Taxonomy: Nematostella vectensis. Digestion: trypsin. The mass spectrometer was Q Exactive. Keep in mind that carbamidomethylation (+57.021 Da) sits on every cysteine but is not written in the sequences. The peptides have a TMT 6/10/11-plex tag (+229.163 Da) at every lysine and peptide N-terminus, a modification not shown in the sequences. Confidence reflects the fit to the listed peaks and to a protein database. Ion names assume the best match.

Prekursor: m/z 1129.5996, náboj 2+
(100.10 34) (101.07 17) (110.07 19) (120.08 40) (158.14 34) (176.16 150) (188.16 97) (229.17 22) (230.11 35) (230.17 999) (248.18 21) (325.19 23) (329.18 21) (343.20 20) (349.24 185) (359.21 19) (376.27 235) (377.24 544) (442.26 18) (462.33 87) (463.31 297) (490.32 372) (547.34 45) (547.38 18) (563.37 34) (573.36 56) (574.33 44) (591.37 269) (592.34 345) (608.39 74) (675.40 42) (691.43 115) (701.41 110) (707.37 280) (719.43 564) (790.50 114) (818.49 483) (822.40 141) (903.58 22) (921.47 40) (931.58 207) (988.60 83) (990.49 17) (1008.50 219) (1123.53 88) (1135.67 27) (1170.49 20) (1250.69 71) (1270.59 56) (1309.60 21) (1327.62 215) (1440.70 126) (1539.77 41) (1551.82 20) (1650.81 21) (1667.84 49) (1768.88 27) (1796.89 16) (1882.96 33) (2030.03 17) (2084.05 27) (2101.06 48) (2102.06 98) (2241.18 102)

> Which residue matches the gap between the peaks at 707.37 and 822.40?
Subtraction gives 115.03, which matches the residue mass of aspartate (D) (115.03).

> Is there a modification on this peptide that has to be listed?
None.

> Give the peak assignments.
mz,ion
101.07,imm. Q
120.08,imm. F
230.11,int. TQ
230.17,tag ion
325.19,int. LTQ-H2O
329.18,int. TQV
343.20,int. LTQ
349.24,a1
376.27,y1
377.24,b1
442.26,int. LTQV
462.33,a2
463.31,y2
490.32,b2
563.37,a3
573.36,b3-H2O
574.33,y3-H2O
591.37,b3
592.34,y3
691.43,a4
701.41,b4-H2O
707.37,y4
719.43,b4
790.50,a5
818.49,b5
822.40,y5
903.58,a6
921.47,y6
931.58,b6
988.60,b7
990.49,y7-H2O
1008.50,y7
1123.53,y8
1135.67,b8
1250.69,b9
1270.59,y9
1309.60,y10-H2O
1327.62,y10
1440.70,y11
1539.77,y12
1551.82,b12
1650.81,y13-NH3
1768.88,y14

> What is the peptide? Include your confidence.
FLTQVIGFDSVDDESK
Match confidence: 0.99

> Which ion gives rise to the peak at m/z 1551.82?
For m/z 1551.82, the assignment is b12: the first 12 residues (FLTQVIGFDSVD), charge 1+.

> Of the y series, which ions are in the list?
y1, y2, y3, y4, y5, y6, y7, y8, y9, y10, y11, y12 and y14.